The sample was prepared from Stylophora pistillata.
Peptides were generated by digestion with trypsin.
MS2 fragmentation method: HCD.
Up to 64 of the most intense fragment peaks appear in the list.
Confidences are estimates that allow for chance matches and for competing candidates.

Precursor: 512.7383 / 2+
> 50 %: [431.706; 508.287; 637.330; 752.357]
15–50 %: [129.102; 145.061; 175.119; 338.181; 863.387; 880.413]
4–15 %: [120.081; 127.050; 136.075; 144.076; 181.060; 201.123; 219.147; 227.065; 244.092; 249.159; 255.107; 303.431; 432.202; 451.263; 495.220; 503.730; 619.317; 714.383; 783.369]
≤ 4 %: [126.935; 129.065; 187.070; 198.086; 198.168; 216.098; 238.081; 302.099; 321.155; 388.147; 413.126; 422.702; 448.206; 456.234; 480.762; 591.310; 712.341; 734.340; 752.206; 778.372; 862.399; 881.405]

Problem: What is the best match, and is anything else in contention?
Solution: GSQDEGLYR 99%

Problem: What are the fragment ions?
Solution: b2-H2O at 127.050 | Y immonium at 136.075 | b2 at 145.061 | y1 at 175.119 | int. EG at 187.070 | int. SQ-H2O at 198.086 | int. SQ at 216.098 | int. QD at 244.092 | b3-H2O at 255.107 | int. DEG at 302.099 | y2-NH3 at 321.155 | y2 at 338.181 | b4 at 388.147 | y7-H2O^2+ at 431.706 | y7-NH3^2+ at 432.202 | y3 at 451.263 | parent-H2O^2+ at 503.730 | y4 at 508.287 | y5-H2O at 619.317 | y5 at 637.330 | y6-H2O at 734.340 | y6 at 752.357 | y7-H2O at 862.399 | y7-NH3 at 863.387 | y7 at 880.413

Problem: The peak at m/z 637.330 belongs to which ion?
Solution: m/z 637.330 is labelled y5, which refers to the last 5 residues (EGLYR), charge 1+.

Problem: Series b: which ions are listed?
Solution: b2 and b4.

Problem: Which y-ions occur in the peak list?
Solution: y1, y2, y3, y4, y5, y6 and y7.